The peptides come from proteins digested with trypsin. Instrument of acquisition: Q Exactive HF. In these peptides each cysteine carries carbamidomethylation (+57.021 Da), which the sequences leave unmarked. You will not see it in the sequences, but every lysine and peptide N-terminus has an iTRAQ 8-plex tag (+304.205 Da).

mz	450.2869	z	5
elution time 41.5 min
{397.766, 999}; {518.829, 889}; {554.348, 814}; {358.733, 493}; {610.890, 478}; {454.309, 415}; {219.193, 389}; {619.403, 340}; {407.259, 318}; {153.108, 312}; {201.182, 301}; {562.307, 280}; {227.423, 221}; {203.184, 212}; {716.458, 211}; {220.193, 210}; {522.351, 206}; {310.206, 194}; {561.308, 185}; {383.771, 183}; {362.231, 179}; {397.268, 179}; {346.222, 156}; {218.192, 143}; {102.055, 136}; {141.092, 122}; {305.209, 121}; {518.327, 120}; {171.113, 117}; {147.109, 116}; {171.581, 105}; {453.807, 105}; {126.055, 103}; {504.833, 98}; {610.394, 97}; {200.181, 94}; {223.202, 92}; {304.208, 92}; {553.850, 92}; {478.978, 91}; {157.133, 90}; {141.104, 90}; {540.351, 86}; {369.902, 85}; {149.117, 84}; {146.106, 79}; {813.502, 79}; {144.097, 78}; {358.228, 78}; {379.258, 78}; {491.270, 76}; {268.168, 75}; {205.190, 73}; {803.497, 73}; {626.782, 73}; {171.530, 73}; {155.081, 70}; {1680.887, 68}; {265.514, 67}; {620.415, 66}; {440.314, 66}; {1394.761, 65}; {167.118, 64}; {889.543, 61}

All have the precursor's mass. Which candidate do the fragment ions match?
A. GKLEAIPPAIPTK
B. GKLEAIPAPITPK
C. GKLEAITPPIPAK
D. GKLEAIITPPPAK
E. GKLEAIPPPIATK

The answer is D.

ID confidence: 99%
Peaks accounted for:
E immonium 102.055
cleaved tag 305.209
y3++ 310.206
y4++ 358.733
b1 362.231
b2++ 397.766
y5++ 407.259
b3++ 454.309
b4++ 518.829
y2 522.351
b5++ 554.348
b6++ 610.890
y3 619.403
y4 716.458
y5 813.502